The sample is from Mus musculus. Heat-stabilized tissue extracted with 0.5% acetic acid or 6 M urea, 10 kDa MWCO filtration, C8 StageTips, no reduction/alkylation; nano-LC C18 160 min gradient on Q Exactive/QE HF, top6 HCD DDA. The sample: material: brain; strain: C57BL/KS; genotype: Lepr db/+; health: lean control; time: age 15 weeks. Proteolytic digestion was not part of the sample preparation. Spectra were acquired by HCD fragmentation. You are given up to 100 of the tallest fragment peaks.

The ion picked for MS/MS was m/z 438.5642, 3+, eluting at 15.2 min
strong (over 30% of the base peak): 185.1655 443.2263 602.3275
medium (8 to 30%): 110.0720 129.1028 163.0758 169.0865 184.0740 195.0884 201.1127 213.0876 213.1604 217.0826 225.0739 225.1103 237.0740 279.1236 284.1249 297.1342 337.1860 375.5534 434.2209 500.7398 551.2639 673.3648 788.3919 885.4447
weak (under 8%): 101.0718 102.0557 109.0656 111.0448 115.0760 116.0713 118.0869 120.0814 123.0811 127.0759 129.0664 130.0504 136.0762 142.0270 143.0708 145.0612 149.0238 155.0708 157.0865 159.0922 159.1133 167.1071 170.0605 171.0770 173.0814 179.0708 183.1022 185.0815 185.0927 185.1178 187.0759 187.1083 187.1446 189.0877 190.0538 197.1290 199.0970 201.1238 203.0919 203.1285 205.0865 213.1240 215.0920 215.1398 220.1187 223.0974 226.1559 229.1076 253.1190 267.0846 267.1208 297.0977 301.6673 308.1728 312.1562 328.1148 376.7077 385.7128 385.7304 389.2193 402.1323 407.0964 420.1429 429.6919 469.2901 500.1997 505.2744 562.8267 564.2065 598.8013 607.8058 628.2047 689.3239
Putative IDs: {"VLTDPDAPSRKD": "99%"}
Mods: none | Formula: C55H92N16O21 | Monoisotopic mass: 1312.6623 Da | Mass error: +6.4 ppm | Bonds covered: 8 of 11 | Protein match: Phosphatidylethanolamine-binding protein 1 (Pebp1, P70296) | Protein positions: 67-78 | Protein's organism: Mus musculus | Precursor neutral mass: 1312.671 Da | Residues the ladder does not order: S9-D12
Peak identities:
185.09 internal PS
185.17 a(2)+
187.14 internal LT-CO
189.09 internal TD-CO
197.13 internal LT-H2O
201.11 y(3)-NH3++
213.09 internal DP
213.16 b(2)+
215.14 internal LT
217.08 internal TD
284.12 internal PDA
301.67 y(5)++
328.11 internal DPD
337.19 y(6)++
434.22 y(8)-H2O++
443.23 y(8)++
469.29 internal PSRK
500.74 y(9)++
505.27 y(4)+
551.26 y(10)++
598.80 y(11)-H2O++
602.33 y(5)+
607.81 y(11)++
673.36 y(6)+
788.39 y(7)+
885.44 y(8)+